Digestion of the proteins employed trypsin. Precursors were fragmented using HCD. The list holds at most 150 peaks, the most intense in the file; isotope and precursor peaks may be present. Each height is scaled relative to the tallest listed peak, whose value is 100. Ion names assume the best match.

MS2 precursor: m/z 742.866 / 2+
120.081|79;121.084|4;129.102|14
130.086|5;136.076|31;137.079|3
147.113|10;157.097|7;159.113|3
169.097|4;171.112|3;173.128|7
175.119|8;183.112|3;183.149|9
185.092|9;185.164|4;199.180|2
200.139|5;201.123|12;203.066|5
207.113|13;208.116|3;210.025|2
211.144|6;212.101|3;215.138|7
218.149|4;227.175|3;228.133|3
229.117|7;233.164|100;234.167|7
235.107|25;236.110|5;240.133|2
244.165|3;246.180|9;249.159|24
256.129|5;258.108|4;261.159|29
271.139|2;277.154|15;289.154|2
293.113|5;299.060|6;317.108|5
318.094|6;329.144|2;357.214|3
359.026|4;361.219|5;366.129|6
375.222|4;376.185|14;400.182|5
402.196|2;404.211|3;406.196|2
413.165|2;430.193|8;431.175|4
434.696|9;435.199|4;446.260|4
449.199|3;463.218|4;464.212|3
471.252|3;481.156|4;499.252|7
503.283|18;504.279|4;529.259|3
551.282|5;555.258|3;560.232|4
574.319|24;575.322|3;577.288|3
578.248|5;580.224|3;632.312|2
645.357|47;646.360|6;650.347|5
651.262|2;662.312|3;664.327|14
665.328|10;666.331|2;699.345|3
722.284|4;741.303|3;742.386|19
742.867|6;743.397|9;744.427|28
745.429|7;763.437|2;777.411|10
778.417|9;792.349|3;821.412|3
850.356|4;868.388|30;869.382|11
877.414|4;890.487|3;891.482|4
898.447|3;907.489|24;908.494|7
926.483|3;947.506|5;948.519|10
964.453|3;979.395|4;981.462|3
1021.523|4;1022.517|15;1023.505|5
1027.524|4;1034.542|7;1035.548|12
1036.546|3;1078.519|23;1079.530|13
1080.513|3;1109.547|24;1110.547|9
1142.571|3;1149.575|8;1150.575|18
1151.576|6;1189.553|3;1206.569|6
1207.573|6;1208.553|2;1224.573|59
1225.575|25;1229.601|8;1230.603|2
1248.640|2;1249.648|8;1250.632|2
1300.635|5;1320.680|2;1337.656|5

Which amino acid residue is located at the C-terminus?
Lysine, symbol K.

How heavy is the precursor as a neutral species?
1483.717 Da, where the mass equals 2 times (m/z − 1.00728).

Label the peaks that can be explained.
y1 147.113
y2 246.180
y3 375.222
y4 446.260
y5 503.283
y6 574.319
y7 645.357
y9 907.489
y10 1022.517
y11 1109.547
y12 1224.573
y13 1337.656
b2 261.159
b3 376.185
b4 463.218
b5 578.248
y1-H2O 129.102
y1-NH3 130.086
y3-H2O 357.214
y12-H2O 1206.569
b5-H2O 560.232
a2 233.164
p²⁺ 742.867
internal-VA 171.112
internal-LD-CO 201.123
internal-DS 203.066
internal-LD 229.117
internal-GAE 258.108
internal-AAGA 271.139
internal-DSD 318.094
internal-AGAE 329.144
internal-SDY 366.129
internal-LDSD 431.175
internal-DYVA 449.199
internal-DSDY 481.156
immonium F 120.081
immonium Y 136.076
immonium F M+1 121.084
immonium Y M+1 137.079
a2 M+1 234.167
y6 M+1 575.322
y7 M+1 646.360
y9 M+1 908.494
y11 M+1 1110.547
y12-H2O M+1 1207.573
y12 M+1 1225.575

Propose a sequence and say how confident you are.
- FLDSDYVAAGAEVK [near certain, 99%]

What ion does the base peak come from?
m/z 233.164 represents a2, namely the first 2 residues (FL), charge 1+, minus CO.

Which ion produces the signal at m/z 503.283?
At m/z 503.283 the ion is y5, which denotes the last 5 residues (GAEVK), charge 1+.

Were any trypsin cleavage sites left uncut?
None were missed.

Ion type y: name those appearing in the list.
y1, y2, y3, y4, y5, y6, y7, y9, y10, y11, y12 and y13.